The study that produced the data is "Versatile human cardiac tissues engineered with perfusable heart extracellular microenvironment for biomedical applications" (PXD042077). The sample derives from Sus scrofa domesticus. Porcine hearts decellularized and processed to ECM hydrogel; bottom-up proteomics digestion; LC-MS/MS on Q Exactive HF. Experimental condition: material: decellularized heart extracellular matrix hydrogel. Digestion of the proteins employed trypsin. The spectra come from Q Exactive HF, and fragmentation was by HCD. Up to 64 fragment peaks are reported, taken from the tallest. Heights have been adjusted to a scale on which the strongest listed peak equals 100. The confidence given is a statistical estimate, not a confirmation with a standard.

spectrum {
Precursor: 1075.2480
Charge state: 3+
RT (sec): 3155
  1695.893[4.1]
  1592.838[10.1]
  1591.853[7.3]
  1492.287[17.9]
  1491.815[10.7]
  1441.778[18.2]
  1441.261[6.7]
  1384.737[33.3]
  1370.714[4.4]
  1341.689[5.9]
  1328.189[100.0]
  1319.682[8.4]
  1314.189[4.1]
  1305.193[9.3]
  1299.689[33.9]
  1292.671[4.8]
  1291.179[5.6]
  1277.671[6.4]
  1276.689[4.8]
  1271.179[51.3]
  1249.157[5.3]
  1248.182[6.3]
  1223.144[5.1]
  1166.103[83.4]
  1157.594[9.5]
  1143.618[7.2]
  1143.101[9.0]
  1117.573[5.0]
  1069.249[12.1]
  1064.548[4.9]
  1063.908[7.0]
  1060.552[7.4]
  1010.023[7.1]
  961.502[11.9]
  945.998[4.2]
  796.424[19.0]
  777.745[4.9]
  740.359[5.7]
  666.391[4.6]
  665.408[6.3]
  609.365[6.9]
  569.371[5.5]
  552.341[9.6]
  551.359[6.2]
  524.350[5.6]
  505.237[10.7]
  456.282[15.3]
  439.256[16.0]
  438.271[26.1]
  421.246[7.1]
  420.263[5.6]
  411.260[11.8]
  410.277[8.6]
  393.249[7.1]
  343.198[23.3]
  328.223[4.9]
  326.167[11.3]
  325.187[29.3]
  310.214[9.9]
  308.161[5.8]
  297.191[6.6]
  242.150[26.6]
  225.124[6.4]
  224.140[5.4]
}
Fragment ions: 224.140 b2-H2O, 225.124 b2-NH3, 242.150 b2, 310.214 int LTL-H2O, 325.187 b3-H2O, 326.167 b3-NH3, 328.223 int LTL, 343.198 b3, 438.271 b4-H2O, 439.256 b4-NH3, 456.282 b4, 505.237 y5, 551.359 b5-H2O, 552.341 b5-NH3, 569.371 b5, 609.365 b6-NH3, 665.408 b7-H2O, 666.391 b7-NH3, 796.424 y14 2+, 945.998 y17 2+, 961.502 y9, 1010.023 y19 2+, 1060.552 y20 2+, 1069.249 p-H2O 3+, 1117.573 y21 2+, 1157.594 y22-NH3 2+, 1166.103 y22 2+, 1271.179 y24 2+, 1291.179 y25-NH3 2+, 1299.689 y25 2+, 1319.682 y26-NH3 2+, 1328.189 y26 2+, 1384.737 y27 2+, 1441.261 y28 2+, 1491.815 y29 2+, 1591.853 y14
Peptide call: QLTLLGGPIPNTGAALDFVLRDILTESAGS[+27.9949]R
Probability: 20%
Other candidates: QLTLLGGPIPNTGAALDFVLRDILTES[+27.9949]AGSR, 20%; anything else, 60%
Too few site-determining ions to place the modification firmly.
Precursor neutral mass: 3222.722 Da